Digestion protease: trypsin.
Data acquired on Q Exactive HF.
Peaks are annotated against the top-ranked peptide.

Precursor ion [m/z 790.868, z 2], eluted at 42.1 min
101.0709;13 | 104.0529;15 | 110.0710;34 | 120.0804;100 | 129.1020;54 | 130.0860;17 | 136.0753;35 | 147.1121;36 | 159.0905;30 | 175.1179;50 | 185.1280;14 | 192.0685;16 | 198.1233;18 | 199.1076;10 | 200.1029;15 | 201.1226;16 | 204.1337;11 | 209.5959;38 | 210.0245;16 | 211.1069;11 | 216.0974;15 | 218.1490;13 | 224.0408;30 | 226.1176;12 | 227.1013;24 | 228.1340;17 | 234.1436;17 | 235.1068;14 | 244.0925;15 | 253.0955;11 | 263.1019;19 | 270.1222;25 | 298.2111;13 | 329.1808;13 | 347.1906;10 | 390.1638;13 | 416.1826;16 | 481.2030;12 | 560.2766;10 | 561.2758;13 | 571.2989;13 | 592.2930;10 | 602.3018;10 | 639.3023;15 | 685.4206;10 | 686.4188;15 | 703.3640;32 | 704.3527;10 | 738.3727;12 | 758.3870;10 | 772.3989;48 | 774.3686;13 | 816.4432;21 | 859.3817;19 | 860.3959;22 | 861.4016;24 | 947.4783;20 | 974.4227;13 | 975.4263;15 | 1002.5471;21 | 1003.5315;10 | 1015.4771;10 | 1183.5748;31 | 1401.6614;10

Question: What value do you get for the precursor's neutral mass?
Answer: (m/z − 1.00728) × 2 = 1579.721 Da.

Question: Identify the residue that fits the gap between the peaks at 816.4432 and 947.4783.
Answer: Gap of 131.0351 observed, consistent with residue mass 131.0405 for methionine (M).

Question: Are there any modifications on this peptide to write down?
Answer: No reportable modification.

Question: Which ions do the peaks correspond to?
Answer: 147.1121 [y1] | 218.1490 [y2] | 347.1906 [y3] | 703.3640 [y6] | 816.4432 [y7] | 947.4783 [y8] | 263.1019 [b2] | 129.1020 [y1-H2O] | 130.0860 [y1-NH3] | 201.1226 [y2-NH3] | 329.1808 [y3-H2O] | 235.1068 [a2] | 101.0709 [immonium Q] | 104.0529 [immonium M] | 120.0804 [immonium F]

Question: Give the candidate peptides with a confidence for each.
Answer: FDNEQMIDQLEAK
Confidence: 99%

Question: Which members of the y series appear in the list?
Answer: y1, y2, y3, y6, y7 and y8.

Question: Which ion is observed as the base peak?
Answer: Ion: immonium F. m/z: 120.0804. Corresponds to the immonium ion of phenylalanine.

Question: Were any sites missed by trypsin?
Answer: None present.